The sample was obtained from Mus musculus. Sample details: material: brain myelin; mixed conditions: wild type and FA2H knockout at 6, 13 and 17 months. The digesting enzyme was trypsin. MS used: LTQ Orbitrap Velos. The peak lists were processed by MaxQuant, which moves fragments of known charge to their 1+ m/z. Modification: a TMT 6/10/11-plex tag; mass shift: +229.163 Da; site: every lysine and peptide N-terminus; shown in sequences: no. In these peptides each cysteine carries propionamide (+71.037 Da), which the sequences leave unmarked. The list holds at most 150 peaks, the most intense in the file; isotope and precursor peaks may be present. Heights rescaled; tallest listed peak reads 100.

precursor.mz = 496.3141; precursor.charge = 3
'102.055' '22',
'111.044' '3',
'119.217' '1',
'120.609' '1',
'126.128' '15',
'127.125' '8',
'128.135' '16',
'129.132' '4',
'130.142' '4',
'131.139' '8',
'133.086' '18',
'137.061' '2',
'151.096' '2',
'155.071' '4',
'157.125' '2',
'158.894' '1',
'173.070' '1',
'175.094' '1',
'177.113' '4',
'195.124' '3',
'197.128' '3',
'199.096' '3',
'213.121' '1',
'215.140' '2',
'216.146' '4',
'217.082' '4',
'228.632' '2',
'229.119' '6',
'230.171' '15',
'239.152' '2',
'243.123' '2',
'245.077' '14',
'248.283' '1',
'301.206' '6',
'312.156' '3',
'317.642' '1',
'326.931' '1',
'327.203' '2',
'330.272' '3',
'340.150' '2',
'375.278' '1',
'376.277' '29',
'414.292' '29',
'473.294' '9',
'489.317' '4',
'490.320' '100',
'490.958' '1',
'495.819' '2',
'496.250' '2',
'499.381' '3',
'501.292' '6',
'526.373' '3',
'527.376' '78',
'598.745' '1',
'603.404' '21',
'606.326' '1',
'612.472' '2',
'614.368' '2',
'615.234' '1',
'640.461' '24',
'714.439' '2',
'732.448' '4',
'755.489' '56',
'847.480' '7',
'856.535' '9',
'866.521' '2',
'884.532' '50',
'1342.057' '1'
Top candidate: ALLIDELNK
Reliability: firm, 99%
Molecular formula: C62[13C]8H121N13[15N]2O19
Precursor error: +2.2 ppm
Explained intensity: 84%
Backbone bonds with an ion: 8 of 8
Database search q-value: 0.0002
Source protein: Anillin (Anln, Q8K298)
Residues: 766-774
Species: Mus musculus
Neutral mass: 1485.920 Da
Fragment annotation: 102.055 -> imm. E | 126.128 -> tag reporter | 127.125 -> tag reporter | 128.135 -> tag reporter | 129.132 -> tag reporter | 130.142 -> tag reporter | 131.139 -> tag reporter | 217.082 -> internal DE-CO | 229.119 -> internal ID | 230.171 -> whole tag | 245.077 -> internal DE | 301.206 -> b1 | 376.277 -> y1 | 414.292 -> b2 | 473.294 -> y2-NH3 | 490.320 -> y2 | 499.381 -> a3 | 527.376 -> b3 | 603.404 -> y3 | 640.461 -> b4 | 714.439 -> y4-H2O | 732.448 -> y4 | 755.489 -> b5 | 847.480 -> y5 | 856.535 -> a6 | 866.521 -> b6-H2O | 884.532 -> b6